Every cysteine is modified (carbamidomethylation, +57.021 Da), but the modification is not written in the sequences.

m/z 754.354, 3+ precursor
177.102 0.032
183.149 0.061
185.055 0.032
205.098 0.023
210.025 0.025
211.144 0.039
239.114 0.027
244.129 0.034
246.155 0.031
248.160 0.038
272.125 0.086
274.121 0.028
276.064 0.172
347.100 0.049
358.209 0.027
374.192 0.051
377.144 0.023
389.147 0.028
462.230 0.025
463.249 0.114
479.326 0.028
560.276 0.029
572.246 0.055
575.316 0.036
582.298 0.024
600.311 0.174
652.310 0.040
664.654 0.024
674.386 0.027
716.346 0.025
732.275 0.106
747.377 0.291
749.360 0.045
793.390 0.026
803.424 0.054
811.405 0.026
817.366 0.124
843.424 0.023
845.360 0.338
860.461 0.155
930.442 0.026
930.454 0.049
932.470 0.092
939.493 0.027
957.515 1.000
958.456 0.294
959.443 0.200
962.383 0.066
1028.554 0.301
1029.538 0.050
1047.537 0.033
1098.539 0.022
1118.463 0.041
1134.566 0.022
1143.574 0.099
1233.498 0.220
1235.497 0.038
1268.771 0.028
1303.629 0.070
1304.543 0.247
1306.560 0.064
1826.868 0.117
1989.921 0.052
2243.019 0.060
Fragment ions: y8 957.515, b7 845.360, y9 1028.554, b8 958.456, y6 747.377, b11 1304.543, b10 1233.498, y5 600.311, internal-CD 276.064, y7 860.461, a7 817.366, y15 1826.868, y4 463.249, b6 732.275, y10 1143.574, b3 272.125, y11 1303.629, internal-PL-CO 183.149, b5 572.246, y16 1989.921, y6++ 374.192, a8 930.454, internal-CDA 347.100, b9 1118.463, y11++ 652.310, internal-PL 211.144, y2 248.160, a3 244.129, internal-ICD 389.147, internal-CL 274.121, y3-H2O 358.209, y8-H2O 939.493, y5-H2O 582.298, y7-NH3 843.424
ID: DGVYHCLICDAPLFHSQTK (prob. 0.99)
Elemental formula: C99H149N27O30S2
Calculated monoisotopic mass: 2260.0405 Da
Matched intensity: 79%
Bond coverage: 14 of 18
Precursor neutral mass: 2260.040 Da

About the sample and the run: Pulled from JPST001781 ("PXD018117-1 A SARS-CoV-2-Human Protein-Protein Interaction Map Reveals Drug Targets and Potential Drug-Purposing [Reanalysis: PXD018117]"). The proteins underwent trypsin digestion. Instrument for these spectra: Q Exactive Plus.